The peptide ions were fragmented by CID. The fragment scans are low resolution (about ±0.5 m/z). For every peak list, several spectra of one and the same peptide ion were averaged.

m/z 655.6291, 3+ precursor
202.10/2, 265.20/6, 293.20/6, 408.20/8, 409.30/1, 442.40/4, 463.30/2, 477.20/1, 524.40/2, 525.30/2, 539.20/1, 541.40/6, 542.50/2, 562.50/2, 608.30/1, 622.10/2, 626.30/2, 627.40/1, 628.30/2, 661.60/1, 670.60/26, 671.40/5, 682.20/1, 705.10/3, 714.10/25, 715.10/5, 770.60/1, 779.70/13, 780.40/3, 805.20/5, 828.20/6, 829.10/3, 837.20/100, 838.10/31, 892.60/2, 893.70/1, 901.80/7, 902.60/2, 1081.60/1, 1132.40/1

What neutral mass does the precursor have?
1963.865 Da, obtained as 3 × (m/z − 1.00728).

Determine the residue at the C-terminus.
It is lysine (K).

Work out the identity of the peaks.
- y4, 442.40
- y5, 541.40
- y12^2, 670.60
- y13^2, 714.10
- y14^2, 779.70
- y15^2, 837.20
- b2, 293.20
- b3, 408.20
- b5, 626.30
- y5-NH3, 524.40
- y13-H2O^2, 705.10
- y16-H2O^2, 892.60
- a2, 265.20
- b3 iso1, 409.30
- y5 iso1, 542.50
- b5 iso1, 627.40

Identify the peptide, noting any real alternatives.
1. YEDMSPSTHNM(+15.99)DVPVVK [99%]

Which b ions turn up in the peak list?
b2, b3 and b5.